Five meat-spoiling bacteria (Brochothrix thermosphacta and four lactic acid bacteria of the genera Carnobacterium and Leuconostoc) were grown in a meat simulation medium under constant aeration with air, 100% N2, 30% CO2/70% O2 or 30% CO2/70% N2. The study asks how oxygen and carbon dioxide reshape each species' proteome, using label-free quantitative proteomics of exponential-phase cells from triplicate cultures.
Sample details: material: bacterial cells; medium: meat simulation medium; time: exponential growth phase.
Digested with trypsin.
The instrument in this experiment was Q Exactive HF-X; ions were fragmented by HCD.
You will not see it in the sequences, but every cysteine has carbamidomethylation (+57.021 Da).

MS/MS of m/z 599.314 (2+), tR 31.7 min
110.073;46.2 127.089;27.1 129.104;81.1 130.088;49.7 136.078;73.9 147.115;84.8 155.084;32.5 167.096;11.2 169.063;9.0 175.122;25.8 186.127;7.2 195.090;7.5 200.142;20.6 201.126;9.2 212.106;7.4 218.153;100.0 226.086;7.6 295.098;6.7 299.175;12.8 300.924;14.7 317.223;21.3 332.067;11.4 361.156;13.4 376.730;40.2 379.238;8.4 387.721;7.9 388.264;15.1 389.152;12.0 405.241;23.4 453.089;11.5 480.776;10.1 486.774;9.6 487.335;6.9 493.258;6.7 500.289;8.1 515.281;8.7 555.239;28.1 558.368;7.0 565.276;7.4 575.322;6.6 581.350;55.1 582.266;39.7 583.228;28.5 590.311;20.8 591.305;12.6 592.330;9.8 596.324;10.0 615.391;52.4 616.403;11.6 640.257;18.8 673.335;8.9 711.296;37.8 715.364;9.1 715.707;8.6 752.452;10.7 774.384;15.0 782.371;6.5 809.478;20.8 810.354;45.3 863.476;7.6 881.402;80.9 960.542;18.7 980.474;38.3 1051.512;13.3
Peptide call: AN(-nh3)GYGHGAVAVAK
ID confidence: 0.75
Fragment ions: 147.115 y(1) +K, 218.153 y(2) +A, 317.223 y(3) +V, 388.264 y(4) +A, 487.335 y(5) +V, 558.368 y(6) +A, 615.391 y(7) +G, 752.452 y(8) +H, 376.730 y(8)^2+, 809.478 y(9) +G, 405.241 y(9)^2+, 486.774 y(10)^2+ +Y, 515.281 y(11)^2+ +G, 169.063 b(2) +AN(-nh3), 226.086 b(3) +G, 389.152 b(4) +Y, 583.228 b(6) +GH, 640.257 b(7) +G, 711.296 b(8) +A, 881.402 b(10) +VA, 980.474 b(11) +V, 1051.512 b(12) +A, 129.104 y(1)-18, 130.088 y(1)-17, 200.142 y(2)-18, 201.126 y(2)-17, 361.156 a(4), 555.239 a(6), 590.311 precursor-18^2+, 167.096 internal-GH-28, 195.090 internal-GH, 299.175 internal-GAVA, 110.073 imm. H, 136.078 imm. Y